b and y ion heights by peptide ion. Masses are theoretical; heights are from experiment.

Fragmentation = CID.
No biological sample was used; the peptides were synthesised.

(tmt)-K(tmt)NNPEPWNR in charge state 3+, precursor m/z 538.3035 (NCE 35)
    (175.119 3) <y1>
    (294.218 3) <b1²⁺>
    (351.239 7) <b2²⁺>
    (399.698 8) <y6²⁺>
    (408.261 51) <b3²⁺>
    (456.787 4) <b4²⁺>
    (521.308 100) <b5²⁺>
    (569.835 6) <b6²⁺>
    (572.294 42) <y4>
    (587.428 2) <b1>
    (662.874 8) <b7²⁺>
    (701.471 2) <b2>
    (719.896 18) <b8²⁺>
    (798.389 17) <y6>
    (815.514 3) <b3>
    (912.567 2) <b4>
    (1026.475 2) <y8>
    (1041.609 2) <b5>

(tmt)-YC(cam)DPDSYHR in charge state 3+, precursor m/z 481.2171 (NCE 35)
    (156.593 1) <y2²⁺>
    (175.119 16) <y1>
    (238.124 1) <y3²⁺>
    (281.640 6) <y4²⁺>
    (312.178 4) <y2>
    (339.154 2) <y5²⁺>
    (387.680 100) <y6²⁺>
    (393.234 3) <b1>
    (445.194 8) <y7²⁺>
    (525.209 2) <y8²⁺>
    (553.264 3) <b2>
    (562.273 15) <y4>
    (634.266 8) <b8²⁺>
    (668.291 57) <b3>
    (677.300 5) <y5>
    (774.353 3) <y6>
    (880.371 3) <b5>

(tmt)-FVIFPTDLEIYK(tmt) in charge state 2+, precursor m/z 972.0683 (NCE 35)
    (376.276 11) <y1>
    (377.239 23) <b1>
    (476.307 41) <b2>
    (539.339 14) <y2>
    (589.391 56) <b3>
    (652.423 11) <y3>
    (677.876 1) <y9²⁺>
    (736.460 60) <b4>
    (781.466 5) <y4>
    (833.512 1) <b5>
    (894.550 41) <y5>
    (934.560 3) <b6>
    (1009.577 5) <y6>
    (1049.587 26) <b7>
    (1110.624 5) <y7>
    (1162.671 4) <b8>
    (1207.677 100) <y8>
    (1291.714 12) <b9>
    (1354.746 60) <y9>
    (1404.798 8) <b10>
    (1467.830 32) <y10>
    (1566.898 17) <y11>
    (1567.861 10) <b11>

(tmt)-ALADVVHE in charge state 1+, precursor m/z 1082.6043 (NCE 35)
    (414.291 5) <b2>
    (485.328 6) <b3>
    (598.283 2) <y5>
    (600.355 68) <b4>
    (669.320 4) <y6>
    (699.424 64) <b5>
    (782.404 7) <y7>
    (798.492 100) <b6>
    (935.551 42) <b7>

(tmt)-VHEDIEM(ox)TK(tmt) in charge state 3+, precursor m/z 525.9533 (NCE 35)
    (233.652 1) <b2²⁺>
    (298.174 3) <b3²⁺>
    (312.683 8) <y3²⁺>
    (329.239 1) <b1>
    (355.687 58) <b4²⁺>
    (376.276 35) <y1>
    (377.204 17) <y4²⁺>
    (412.229 38) <b5²⁺>
    (433.746 6) <y5²⁺>
    (466.298 8) <b2>
    (476.750 61) <b6²⁺>
    (477.323 100) <y2>
    (491.260 1) <y6²⁺>
    (550.268 66) <b7²⁺>
    (555.781 2) <y7²⁺>
    (595.340 4) <b3>
    (600.792 14) <b8²⁺>
    (624.359 33) <y3>
    (710.367 19) <b4>
    (753.401 15) <y4>
    (823.451 19) <b5>
    (866.485 2) <y5>
    (952.494 7) <b6>

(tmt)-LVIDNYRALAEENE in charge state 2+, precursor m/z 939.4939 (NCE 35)
    (343.254 25) <b1>
    (442.323 29) <b2>
    (547.759 1) <y9²⁺>
    (552.324 10) <b7²⁺>
    (555.407 16) <b3>
    (587.843 6) <b8²⁺>
    (591.226 1) <y5>
    (604.781 1) <y10²⁺>
    (644.385 15) <b9²⁺>
    (662.294 2) <y11²⁺>
    (670.434 99) <b4>
    (679.903 17) <b10²⁺>
    (704.310 2) <y6>
    (718.836 2) <y12²⁺>
    (744.425 48) <b11²⁺>
    (768.370 1) <y13²⁺>
    (775.347 2) <y7>
    (784.477 14) <b5>
    (808.946 65) <b12²⁺>
    (865.967 85) <b13²⁺>
    (931.448 7) <y8>
    (947.540 7) <b6>
    (1094.511 10) <y9>
    (1103.641 7) <b7>
    (1174.678 4) <b8>
    (1208.554 100) <y10>
    (1287.762 8) <b9>
    (1323.581 19) <y11>
    (1358.799 6) <b10>
    (1436.665 26) <y12>
    (1487.842 5) <b11>
    (1535.734 29) <y13>
    (1616.885 2) <b12>

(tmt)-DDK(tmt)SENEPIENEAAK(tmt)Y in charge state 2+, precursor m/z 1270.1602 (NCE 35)
    (460.224 11) <b2>
    (539.339 14) <y2>
    (610.376 10) <y3>
    (681.413 19) <y4>
    (687.351 2) <b8²⁺>
    (743.893 4) <b9²⁺>
    (808.414 4) <b10²⁺>
    (810.456 10) <y5>
    (817.482 14) <b3>
    (818.407 4) <y12²⁺>
    (861.923 2) <y13²⁺>
    (865.436 44) <b11²⁺>
    (904.514 11) <b4>
    (924.499 23) <y6>
    (929.957 3) <b12²⁺>
    (965.476 8) <b13²⁺>
    (1000.994 10) <b14²⁺>
    (1033.557 13) <b5>
    (1040.552 100) <y14²⁺>
    (1053.541 16) <y7>
    (1098.065 71) <y15²⁺>
    (1147.599 26) <b6>
    (1166.625 4) <y8>
    (1179.623 93) <b15²⁺>
    (1276.642 12) <b7>
    (1373.695 4) <b8>
    (1392.721 7) <y10>
    (1486.779 11) <b9>
    (1506.764 14) <y11>
    (1615.822 17) <b10>
    (1635.806 3) <y12>
    (1722.838 6) <y13>
    (1729.865 4) <b11>
    (1858.907 10) <b12>
    (1929.944 8) <b13>

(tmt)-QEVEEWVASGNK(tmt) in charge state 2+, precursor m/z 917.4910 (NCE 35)
    (358.229 20) <b1>
    (376.276 17) <y1>
    (487.271 50) <b2>
    (490.319 9) <y2>
    (547.340 2) <y3>
    (586.340 34) <b3>
    (634.372 4) <y4>
    (674.359 2) <y10²⁺>
    (705.409 100) <y5>
    (715.382 55) <b4>
    (804.478 3) <y6>
    (844.425 82) <b5>
    (990.557 62) <y7>
    (1030.504 63) <b6>
    (1119.600 42) <y8>
    (1129.573 73) <b7>
    (1200.610 43) <b8>
    (1248.642 43) <y9>
    (1287.642 15) <b9>
    (1344.663 4) <b10>
    (1347.711 31) <y10>
    (1458.706 16) <b11>
    (1476.753 28) <y11>

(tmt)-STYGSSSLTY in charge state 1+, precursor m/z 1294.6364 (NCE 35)
    (418.250 5) <b2>
    (581.313 15) <b3>
    (638.335 13) <b4>
    (725.367 21) <b5>
    (812.399 27) <b6>
    (877.394 2) <y8>
    (899.431 58) <b7>
    (978.441 1) <y9>
    (1012.515 84) <b8>
    (1113.562 100) <b9>

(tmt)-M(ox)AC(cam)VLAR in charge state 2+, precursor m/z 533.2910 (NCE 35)
    (175.119 43) <y1>
    (229.658 18) <y4²⁺>
    (246.156 5) <y2>
    (309.673 4) <y5²⁺>
    (345.192 6) <y6²⁺>
    (359.240 100) <y3>
    (377.206 40) <b1>
    (448.243 13) <b2>
    (458.309 50) <y4>
    (608.273 19) <b3>
    (618.339 13) <y5>
    (689.376 53) <y6>
    (707.342 50) <b4>
    (820.426 47) <b5>
    (891.463 63) <b6>

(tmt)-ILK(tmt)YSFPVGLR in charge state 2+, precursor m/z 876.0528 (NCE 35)
    (288.203 3) <y2>
    (343.254 33) <b1>
    (344.711 5) <y6²⁺>
    (345.224 9) <y3>
    (444.293 2) <y4>
    (456.338 20) <b2>
    (532.349 16) <b5²⁺>
    (541.346 65) <y5>
    (605.884 55) <b6²⁺>
    (648.387 29) <y9²⁺>
    (654.410 14) <b7²⁺>
    (688.414 33) <y6>
    (703.944 45) <b8²⁺>
    (704.929 60) <y10²⁺>
    (732.455 74) <b9²⁺>
    (775.446 71) <y7>
    (788.997 56) <b10²⁺>
    (813.596 73) <b3>
    (938.509 84) <y8>
    (976.660 37) <b4>
    (1063.692 38) <b5>
    (1210.760 75) <b6>
    (1295.767 57) <y9>
    (1307.813 3) <b7>
    (1406.881 19) <b8>
    (1408.851 100) <y10>
    (1463.903 12) <b9>
    (1576.987 65) <b10>

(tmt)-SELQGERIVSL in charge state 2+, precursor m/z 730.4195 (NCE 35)
    (317.202 10) <b1>
    (358.719 10) <y6²⁺>
    (446.245 42) <b2>
    (507.801 3) <y9²⁺>
    (515.280 77) <b7²⁺>
    (559.329 29) <b3>
    (571.822 42) <b8²⁺>
    (587.388 45) <y5>
    (621.356 90) <b9²⁺>
    (664.872 100) <b10²⁺>
    (687.387 61) <b4>
    (744.409 13) <b5>
    (773.452 23) <y7>
    (873.452 42) <b6>
    (901.510 19) <y8>
    (1014.594 42) <y9>
    (1029.553 3) <b7>
    (1143.637 16) <y10>

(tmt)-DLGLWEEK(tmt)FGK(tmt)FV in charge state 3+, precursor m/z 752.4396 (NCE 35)
    (345.197 37) <b1>
    (458.281 15) <b2>
    (515.303 25) <b3>
    (592.384 53) <y6²⁺>
    (622.413 10) <y3>
    (628.387 41) <b4>
    (656.905 75) <y7²⁺>
    (679.434 42) <y4>
    (715.408 69) <b8²⁺>
    (721.426 34) <y8²⁺>
    (788.942 20) <b9²⁺>
    (814.466 66) <b5>
    (817.453 12) <b10²⁺>
    (826.502 49) <y5>
    (871.008 14) <y10²⁺>
    (899.519 58) <y11²⁺>
    (943.509 39) <b6>
    (956.061 100) <y12²⁺>
    (1072.551 29) <b7>
    (1183.760 5) <y6>
    (1312.803 3) <y7>
    (1429.809 3) <b8>
    (1441.846 2) <y8>